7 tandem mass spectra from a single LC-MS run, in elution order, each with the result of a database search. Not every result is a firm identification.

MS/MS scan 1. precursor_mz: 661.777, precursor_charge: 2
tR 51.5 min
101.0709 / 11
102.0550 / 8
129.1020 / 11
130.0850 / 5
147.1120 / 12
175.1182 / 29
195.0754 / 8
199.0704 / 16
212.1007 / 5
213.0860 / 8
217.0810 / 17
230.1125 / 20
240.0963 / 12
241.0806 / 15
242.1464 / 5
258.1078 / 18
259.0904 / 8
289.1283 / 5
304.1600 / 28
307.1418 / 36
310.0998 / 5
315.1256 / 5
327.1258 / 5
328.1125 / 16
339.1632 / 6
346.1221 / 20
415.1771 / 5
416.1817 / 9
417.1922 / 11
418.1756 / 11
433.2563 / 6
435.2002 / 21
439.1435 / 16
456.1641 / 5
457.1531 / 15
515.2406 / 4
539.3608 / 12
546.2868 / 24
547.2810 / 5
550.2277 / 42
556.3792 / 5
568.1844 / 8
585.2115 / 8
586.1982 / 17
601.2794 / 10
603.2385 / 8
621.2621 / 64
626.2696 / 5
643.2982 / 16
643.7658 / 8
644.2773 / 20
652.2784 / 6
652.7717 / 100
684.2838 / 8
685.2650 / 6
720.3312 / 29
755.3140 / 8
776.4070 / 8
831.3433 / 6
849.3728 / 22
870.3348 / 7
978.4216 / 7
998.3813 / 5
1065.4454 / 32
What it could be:
1) QESEEVAN[Deamidated]QC[Carbamidomethyl]K (99%)
Theoretical neutral mass: 1321.5456 Da | Intensity explained: 70% | Bond coverage: 9 of 10
Annotated peaks: parent-H2O²⁺ (652.7717), y5 (621.2621), y4 (550.2277), y2 (307.1418), y9 (1065.4454), y6 (720.3312), y7 (849.3728), y3 (435.2002), a2 (230.1125), int. ESE (346.1221), b2 (258.1078), b5-NH3 (586.1982), int. ES (217.0810), b3-NH3 (328.1125), int. ES-H2O (199.0704), b2-NH3 (241.0806), b4-NH3 (457.1531), y1 (147.1120), b2-H2O (240.0963), y1-H2O (129.1020), y3-H2O (417.1922), y3-NH3 (418.1756), a1 (101.0709), y7-H2O²⁺ (416.1817), b5-H2O (585.2115), b7-H2O (755.3140), Imm-E (102.0550), int. EE (259.0904), b6-H2O (684.2838), y8 (978.4216), b6-NH3 (685.2650), int. EVAN[Deamidated] (415.1771), b3-H2O (327.1258), y1-NH3 (130.0850), int. AN[Deamidated]Q (315.1256)

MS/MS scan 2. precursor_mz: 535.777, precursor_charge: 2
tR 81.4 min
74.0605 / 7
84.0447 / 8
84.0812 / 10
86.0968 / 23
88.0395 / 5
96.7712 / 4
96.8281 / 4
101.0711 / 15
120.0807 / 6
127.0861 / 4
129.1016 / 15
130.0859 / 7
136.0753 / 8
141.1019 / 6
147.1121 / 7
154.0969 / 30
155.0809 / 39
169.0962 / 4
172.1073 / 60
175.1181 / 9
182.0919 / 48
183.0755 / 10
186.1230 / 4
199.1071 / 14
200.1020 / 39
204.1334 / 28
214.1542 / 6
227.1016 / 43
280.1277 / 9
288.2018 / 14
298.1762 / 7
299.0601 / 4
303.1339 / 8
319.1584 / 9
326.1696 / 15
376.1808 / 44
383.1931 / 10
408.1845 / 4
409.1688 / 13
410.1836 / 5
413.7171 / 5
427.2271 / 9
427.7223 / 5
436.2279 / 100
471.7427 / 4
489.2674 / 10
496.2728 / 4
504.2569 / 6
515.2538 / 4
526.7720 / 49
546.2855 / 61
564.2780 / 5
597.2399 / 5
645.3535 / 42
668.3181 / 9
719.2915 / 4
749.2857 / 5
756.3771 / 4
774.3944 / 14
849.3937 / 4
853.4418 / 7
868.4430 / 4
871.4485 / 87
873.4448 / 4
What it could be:
1) QAPEVGIGD[Carbamidomethyl]K (70%)
2) QAPEVGIGDK[Carbamidomethyl] (5%)
Too few site-determining ions to place the modification firmly.
Annotated peaks for the first candidate: y8²⁺ (436.2279), y8 (871.4485), y5 (546.2855), a2 (172.1073), parent-H2O²⁺ (526.7720), b2-H2O (182.0919), y3 (376.1808), int. PE (227.1016), y6 (645.3535), b2 (200.1020), Imm-L/I (86.0968), y1-H2O (129.1016), int. PEV (326.1696), a1 (101.0711), y7 (774.3944), int. PE-CO (199.1071), b4-NH3 (409.1688), y4 (489.2674), Imm-K-NH3 (84.0812), b2-NH3 (183.0755), int. PEVG (383.1931), b3-NH3 (280.1277), y2 (319.1584), y8-H2O²⁺ (427.2271), Imm-E-H2O (84.0447), y1 (147.1121), y1-NH3 (130.0859), y8-H2O (853.4418), int. AP-CO (141.1019), b6-H2O (564.2780), int. AP (169.0962), b4-H2O (408.1845), int. PEVGI (496.2728), y9²⁺ (471.7427)

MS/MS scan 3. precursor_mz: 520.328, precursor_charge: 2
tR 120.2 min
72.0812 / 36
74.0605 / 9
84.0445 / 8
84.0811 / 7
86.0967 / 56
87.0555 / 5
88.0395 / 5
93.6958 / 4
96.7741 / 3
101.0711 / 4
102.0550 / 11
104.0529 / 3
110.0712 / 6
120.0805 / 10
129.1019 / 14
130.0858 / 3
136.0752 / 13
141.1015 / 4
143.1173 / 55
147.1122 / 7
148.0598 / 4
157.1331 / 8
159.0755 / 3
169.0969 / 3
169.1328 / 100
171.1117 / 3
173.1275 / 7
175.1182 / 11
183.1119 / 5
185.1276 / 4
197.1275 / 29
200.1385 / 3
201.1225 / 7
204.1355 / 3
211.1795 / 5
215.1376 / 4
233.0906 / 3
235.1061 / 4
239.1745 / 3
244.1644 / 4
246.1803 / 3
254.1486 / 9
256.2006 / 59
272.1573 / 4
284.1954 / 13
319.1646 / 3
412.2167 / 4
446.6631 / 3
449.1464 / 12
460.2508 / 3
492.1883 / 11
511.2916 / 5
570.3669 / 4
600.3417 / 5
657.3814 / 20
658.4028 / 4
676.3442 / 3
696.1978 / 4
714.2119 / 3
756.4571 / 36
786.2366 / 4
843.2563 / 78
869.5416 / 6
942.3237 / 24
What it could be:
1) [Carbamidomethyl]-LIVSGPAVVK (70%)
Annotated peaks: a2 (256.2006), Imm-L/I (86.0967), a1 (143.1173), Imm-V (72.0812), y8 (756.4571), y1-H2O (129.1019), b2 (284.1954), y1 (147.1122), Imm-K-NH3 (84.0811), y9 (869.5416), y1-NH3 (130.0858), b1 (171.1117), y2 (246.1803)

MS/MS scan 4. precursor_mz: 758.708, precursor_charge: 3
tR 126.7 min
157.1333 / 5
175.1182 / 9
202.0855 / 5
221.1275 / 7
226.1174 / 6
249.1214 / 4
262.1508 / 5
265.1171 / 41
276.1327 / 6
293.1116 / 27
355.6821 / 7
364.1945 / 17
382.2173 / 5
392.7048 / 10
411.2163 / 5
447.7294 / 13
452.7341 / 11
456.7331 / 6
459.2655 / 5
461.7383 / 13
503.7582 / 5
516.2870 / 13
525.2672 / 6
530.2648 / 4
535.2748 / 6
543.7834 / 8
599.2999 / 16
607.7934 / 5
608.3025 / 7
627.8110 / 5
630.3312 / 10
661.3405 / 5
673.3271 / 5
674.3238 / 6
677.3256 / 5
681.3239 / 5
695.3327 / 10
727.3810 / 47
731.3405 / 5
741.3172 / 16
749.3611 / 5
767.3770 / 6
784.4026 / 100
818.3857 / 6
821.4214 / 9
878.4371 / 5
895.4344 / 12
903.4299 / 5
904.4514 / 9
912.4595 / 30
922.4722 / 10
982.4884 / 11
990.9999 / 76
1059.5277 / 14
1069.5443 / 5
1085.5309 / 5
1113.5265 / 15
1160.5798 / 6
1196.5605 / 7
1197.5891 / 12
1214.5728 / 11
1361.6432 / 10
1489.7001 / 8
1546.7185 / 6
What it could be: unidentified

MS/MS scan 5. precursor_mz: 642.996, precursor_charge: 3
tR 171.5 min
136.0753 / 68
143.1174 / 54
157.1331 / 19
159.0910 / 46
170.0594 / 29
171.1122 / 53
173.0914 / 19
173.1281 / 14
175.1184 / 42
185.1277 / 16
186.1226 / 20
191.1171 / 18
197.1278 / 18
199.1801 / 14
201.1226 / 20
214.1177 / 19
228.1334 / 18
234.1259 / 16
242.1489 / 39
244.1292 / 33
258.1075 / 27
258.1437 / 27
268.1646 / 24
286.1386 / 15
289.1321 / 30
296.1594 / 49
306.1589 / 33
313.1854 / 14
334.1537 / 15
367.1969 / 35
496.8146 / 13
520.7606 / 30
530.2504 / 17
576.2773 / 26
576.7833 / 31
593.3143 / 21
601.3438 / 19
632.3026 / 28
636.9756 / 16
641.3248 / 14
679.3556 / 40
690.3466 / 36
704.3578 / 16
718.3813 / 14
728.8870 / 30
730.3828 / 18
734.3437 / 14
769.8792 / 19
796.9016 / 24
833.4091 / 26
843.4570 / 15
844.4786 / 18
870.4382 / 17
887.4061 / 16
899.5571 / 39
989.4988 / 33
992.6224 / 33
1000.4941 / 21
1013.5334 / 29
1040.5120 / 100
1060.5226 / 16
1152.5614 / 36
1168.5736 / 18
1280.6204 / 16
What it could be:
1) AVAFGEALQPDFK[Carbamidomethyl]AYSR (55%)
2) AVAFGEALQPD[Carbamidomethyl]FKAYSR (10%)
Too few site-determining ions to place the modification firmly.
Annotated peaks for the first candidate: y8 (1040.5120), Imm-Y (136.0753), a2 (143.1174), b2 (171.1122), y1 (175.1184), b3 (242.1489), y9-NH3²⁺+i (576.7833), y8²⁺ (520.7606), int. GEA (258.1075), b15²⁺ (833.4091), y9-NH3²⁺ (576.2773), y13²⁺ (769.8792), y9 (1168.5736), b9-NH3 (870.4382), int. ALQ (313.1854), y10²⁺ (641.3248)

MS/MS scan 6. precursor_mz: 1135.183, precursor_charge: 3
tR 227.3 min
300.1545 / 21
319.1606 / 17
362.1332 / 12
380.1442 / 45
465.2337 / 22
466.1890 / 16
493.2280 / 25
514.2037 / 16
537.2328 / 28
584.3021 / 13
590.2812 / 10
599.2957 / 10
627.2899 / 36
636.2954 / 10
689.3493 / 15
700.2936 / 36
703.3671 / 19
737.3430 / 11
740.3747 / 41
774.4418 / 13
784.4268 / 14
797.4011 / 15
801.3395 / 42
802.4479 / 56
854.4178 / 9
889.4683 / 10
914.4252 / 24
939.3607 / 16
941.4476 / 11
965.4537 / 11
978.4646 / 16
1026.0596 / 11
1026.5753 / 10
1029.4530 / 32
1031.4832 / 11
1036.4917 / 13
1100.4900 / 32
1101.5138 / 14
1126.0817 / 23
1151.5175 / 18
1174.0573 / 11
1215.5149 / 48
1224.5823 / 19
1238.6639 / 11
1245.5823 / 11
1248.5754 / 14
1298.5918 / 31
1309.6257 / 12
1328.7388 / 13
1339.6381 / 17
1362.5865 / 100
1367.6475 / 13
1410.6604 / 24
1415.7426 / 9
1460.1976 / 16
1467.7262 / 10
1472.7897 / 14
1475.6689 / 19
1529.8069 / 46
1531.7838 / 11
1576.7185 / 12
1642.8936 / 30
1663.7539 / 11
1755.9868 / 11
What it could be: unidentified

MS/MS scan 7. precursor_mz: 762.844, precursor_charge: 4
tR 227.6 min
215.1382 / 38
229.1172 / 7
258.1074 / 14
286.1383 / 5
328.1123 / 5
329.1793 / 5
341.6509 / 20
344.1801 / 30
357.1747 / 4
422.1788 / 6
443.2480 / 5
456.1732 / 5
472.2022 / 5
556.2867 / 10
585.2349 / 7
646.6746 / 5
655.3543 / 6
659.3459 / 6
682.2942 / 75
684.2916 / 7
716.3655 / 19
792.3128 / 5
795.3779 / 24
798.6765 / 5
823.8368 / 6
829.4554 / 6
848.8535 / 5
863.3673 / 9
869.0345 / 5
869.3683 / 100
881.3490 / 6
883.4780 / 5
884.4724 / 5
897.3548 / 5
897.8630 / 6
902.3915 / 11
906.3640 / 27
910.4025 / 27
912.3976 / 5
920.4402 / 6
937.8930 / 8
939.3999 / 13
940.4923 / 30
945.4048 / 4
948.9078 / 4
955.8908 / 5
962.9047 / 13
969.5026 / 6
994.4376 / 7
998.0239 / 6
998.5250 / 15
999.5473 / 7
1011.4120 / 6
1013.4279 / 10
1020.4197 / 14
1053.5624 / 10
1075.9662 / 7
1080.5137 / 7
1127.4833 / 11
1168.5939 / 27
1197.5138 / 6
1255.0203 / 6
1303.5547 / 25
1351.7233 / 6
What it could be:
1) TIEVPDDQYILDAAEEQGIDLPYSC[Carbamidomethyl]R + a potassium ion in place of a proton (+37.956 Da) (site open) (90%)
Annotated peaks: y5 (682.2942), b2 (215.1382), b3 (344.1801), y7 (910.4025), y22²⁺ (1303.5547), y6 (795.3779), y5²⁺ (341.6509), int. DAA (258.1074), y16²⁺ (937.8930), y18²⁺ (1075.9662), y9 (1080.5137), y4 (585.2349), y17²⁺ (994.4376), y14²⁺ (823.8368), y20²⁺ (1197.5138), y21²⁺ (1255.0203), y3 (422.1788), y15²⁺ (881.3490), int. GID (286.1383), int. PDD (328.1123), b4 (443.2480), int. PDDQ (456.1732)

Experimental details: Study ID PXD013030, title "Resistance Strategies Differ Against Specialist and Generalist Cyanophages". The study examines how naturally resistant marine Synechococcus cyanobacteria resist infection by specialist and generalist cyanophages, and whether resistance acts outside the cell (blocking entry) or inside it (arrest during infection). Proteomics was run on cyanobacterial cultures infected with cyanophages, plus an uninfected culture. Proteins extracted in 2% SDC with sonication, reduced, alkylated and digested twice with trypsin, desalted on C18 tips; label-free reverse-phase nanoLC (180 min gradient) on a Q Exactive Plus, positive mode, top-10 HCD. The sample: organism: Synechococcus; treatment: cyanophage infection. Cleaved with trypsin. These are HCD spectra.